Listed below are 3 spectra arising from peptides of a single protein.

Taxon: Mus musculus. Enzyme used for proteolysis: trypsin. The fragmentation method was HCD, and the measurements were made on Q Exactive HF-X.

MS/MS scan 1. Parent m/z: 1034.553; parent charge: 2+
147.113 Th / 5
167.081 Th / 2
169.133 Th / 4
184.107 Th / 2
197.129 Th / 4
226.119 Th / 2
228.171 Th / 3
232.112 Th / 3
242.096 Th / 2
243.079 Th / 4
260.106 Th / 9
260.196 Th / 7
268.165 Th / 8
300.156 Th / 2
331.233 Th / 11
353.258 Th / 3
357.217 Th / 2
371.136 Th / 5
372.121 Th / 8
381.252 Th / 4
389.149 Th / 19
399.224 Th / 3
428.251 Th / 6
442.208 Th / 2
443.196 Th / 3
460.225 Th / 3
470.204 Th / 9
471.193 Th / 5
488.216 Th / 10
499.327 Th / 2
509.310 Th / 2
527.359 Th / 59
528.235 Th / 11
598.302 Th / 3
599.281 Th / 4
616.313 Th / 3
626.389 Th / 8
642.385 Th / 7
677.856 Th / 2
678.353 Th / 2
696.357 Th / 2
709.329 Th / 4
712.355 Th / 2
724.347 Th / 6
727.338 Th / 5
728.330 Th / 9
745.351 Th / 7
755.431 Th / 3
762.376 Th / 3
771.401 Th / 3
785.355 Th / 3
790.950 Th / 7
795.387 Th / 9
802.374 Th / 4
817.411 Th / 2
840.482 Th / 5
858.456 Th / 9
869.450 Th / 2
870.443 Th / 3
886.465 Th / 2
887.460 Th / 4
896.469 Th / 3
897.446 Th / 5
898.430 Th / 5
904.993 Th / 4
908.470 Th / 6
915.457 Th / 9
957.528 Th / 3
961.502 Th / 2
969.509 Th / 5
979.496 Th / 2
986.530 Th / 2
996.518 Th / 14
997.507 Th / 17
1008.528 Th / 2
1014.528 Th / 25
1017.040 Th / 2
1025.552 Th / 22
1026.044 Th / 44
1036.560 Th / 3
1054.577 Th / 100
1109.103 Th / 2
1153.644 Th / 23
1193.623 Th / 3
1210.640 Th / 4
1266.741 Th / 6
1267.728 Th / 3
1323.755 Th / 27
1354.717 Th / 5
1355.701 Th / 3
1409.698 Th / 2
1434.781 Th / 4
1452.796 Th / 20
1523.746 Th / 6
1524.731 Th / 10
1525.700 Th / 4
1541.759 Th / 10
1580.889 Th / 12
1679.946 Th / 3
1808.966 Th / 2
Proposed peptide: QMEVKEGLVPVSEDPVAIK
Chance of being right: 99%
Interpreted peaks: 147.113 = y1, 169.133 = int(VP-CO), 197.129 = int(VP), 228.171 = int(VK), 232.112 = a2, 242.096 = b2-H2O, 243.079 = b2-NH3, 260.106 = b2, 260.196 = y2, 268.165 = int(PVA), 300.156 = int(EGL), 331.233 = y3, 371.136 = b3-H2O, 372.121 = b3-NH3, 381.252 = int(PVAI), 389.149 = b3, 399.224 = int(EGLV), 428.251 = int(KEGL), 460.225 = a4, 470.204 = b4-H2O, 471.193 = b4-NH3, 488.216 = b4, 527.359 = y5, 598.302 = b5-H2O, 599.281 = b5-NH3, 616.313 = b5, 642.385 = y6, 727.338 = b6-H2O, 728.330 = b6-NH3, 745.351 = b6, 762.376 = b14-H2O^2+, 785.355 = b7-NH3, 790.950 = y15^2+, 802.374 = b7, 840.482 = y16^2+, 858.456 = y8, 869.450 = b16^2+, 887.460 = a8, 897.446 = b8-H2O, 898.430 = b8-NH3, 904.993 = y17^2+, 915.457 = b8, 957.528 = y9, 961.502 = b18^2+, 986.530 = a9, 996.518 = b9-H2O, 997.507 = b9-NH3, 1014.528 = b9, 1025.552 = p-H2O^2+, 1026.044 = p-NH3^2+, 1036.560 = y10-H2O, 1054.577 = y10, 1153.644 = y11, 1193.623 = b11-NH3, 1210.640 = b11, 1266.741 = y12, 1323.755 = y13, 1409.698 = b13-NH3, 1434.781 = y14-H2O, 1452.796 = y14, 1523.746 = b14-H2O, 1524.731 = b14-NH3, 1541.759 = b14, 1580.889 = y15, 1679.946 = y16

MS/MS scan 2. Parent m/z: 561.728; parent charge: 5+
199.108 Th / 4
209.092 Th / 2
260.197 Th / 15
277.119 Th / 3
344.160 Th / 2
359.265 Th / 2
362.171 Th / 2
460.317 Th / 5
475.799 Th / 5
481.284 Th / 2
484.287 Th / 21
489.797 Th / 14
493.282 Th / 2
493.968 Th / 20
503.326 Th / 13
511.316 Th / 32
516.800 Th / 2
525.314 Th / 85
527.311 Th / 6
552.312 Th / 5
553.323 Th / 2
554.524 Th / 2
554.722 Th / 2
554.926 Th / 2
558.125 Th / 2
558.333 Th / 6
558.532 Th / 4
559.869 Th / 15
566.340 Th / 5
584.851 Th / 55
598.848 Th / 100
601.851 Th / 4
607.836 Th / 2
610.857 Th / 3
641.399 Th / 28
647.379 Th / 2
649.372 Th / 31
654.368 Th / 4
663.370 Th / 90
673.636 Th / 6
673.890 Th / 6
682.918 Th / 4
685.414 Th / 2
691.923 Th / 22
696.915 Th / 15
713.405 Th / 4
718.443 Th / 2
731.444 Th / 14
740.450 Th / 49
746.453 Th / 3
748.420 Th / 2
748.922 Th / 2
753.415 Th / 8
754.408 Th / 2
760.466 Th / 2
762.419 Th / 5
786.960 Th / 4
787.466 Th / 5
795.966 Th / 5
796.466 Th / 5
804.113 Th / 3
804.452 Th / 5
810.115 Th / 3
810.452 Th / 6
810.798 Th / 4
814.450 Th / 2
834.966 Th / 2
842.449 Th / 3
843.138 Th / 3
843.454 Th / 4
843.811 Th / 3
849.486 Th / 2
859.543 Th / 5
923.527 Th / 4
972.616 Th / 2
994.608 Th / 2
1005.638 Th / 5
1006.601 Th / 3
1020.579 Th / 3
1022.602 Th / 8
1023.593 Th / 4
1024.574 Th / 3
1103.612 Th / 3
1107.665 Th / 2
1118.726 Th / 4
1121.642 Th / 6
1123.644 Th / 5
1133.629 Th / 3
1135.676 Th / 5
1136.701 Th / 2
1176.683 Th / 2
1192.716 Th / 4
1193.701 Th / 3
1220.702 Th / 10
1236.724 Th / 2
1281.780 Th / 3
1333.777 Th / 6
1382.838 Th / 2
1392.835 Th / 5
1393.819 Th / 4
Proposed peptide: IVRDIRPGAAFEPTYIYRLLTVIK
Chance of being right: 99%
Interpreted peaks: 199.108 = int(PT), 260.197 = y2, 277.119 = int(FE), 344.160 = int(PTY-H2O), 359.265 = y3, 362.171 = int(PTY), 460.317 = y4, 481.284 = b9-NH3^2+, 484.287 = b4, 489.797 = b9^2+, 493.968 = y12^3+, 503.326 = y8^2+, 516.800 = b10-NH3^2+, 525.314 = b10^2+, 558.125 = p-H2O^5+, 559.869 = y9^2+, 598.848 = b11^2+, 641.399 = y10^2+, 654.368 = b12-H2O^2+, 663.370 = b12^2+, 682.918 = y11-H2O^2+, 691.923 = y11^2+, 731.444 = y12-H2O^2+, 740.450 = y12^2+, 753.415 = b14-H2O^2+, 762.419 = b14^2+, 795.966 = y13-H2O^2+, 796.466 = y13-H2O^2+ isotope, 1005.638 = y8, 1118.726 = y9, 1281.780 = y10, 1382.838 = y11

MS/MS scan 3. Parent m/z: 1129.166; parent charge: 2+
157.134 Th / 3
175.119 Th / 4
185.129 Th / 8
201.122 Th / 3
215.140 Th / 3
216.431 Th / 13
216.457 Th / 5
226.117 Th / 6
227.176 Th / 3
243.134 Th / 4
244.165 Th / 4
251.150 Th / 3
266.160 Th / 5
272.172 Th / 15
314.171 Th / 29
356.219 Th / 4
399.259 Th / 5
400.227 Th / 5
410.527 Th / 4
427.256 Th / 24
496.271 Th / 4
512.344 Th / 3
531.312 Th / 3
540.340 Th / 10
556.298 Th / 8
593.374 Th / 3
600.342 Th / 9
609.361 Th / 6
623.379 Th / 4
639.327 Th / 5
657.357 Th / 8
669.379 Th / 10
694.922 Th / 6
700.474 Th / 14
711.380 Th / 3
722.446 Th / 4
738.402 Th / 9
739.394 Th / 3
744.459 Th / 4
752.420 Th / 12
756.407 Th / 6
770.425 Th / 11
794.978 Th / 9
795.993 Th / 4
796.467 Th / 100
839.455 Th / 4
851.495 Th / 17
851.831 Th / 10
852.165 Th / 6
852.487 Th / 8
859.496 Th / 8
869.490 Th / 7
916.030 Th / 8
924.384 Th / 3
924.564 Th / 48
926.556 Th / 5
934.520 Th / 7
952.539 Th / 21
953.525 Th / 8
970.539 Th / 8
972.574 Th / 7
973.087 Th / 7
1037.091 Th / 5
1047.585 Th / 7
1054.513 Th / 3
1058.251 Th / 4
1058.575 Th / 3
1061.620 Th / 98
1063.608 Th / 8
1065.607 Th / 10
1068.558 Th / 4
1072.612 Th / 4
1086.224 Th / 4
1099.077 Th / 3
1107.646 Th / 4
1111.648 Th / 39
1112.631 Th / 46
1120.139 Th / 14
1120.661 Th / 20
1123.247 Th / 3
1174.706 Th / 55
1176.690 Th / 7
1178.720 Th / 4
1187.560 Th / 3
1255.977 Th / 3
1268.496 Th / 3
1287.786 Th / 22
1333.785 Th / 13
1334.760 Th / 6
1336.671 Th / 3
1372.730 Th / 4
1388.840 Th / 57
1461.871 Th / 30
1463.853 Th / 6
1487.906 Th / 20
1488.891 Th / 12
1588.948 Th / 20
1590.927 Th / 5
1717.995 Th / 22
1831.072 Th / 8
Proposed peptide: IAELLETVTLIHKPVSLQPR
Chance of being right: 99%
Interpreted peaks: 157.134 = a2, 175.119 = y1, 185.129 = b2, 201.122 = int(TV), 215.140 = int(TL), 226.117 = int(QP), 227.176 = int(LL), 243.134 = int(EL), 251.150 = int(IH), 266.160 = int(HK), 272.172 = y2, 314.171 = b3, 356.219 = int(ELL), 399.259 = a4, 400.227 = y3, 427.256 = b4, 512.344 = a5, 540.340 = b5, 600.342 = y5, 669.379 = b6, 694.922 = y12^2+, 722.446 = b13-H2O^2+, 744.459 = y13^2+, 752.420 = b7-H2O, 770.425 = b7, 794.978 = y14^2+, 796.467 = y7, 851.495 = b8-H2O, 859.496 = y15^2+, 869.490 = b8, 916.030 = y16^2+, 924.564 = y8, 952.539 = b9-H2O, 970.539 = b9, 972.574 = y17^2+, 1037.091 = y18^2+, 1061.620 = y9, 1063.608 = y19-H2O^2+, 1065.607 = b10-H2O, 1072.612 = y19^2+, 1120.661 = p-NH3^2+, 1174.706 = y10, 1178.720 = b11-H2O, 1287.786 = y11, 1333.785 = b12, 1388.840 = y12, 1461.871 = b13, 1487.906 = y13, 1588.948 = y14, 1717.995 = y15, 1831.072 = y16

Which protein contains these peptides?
Ubiquitin carboxyl-terminal hydrolase 10 (Usp10, P52479).

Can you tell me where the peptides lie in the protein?
QMEVKEGLVPVSEDPVAIK (371-389), IAELLETVTLIHKPVSLQPR (390-409), IVRDIRPGAAFEPTYIYRLLTVIK (483-506).

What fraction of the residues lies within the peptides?
Coverage by residue: 63 of 792 (8%).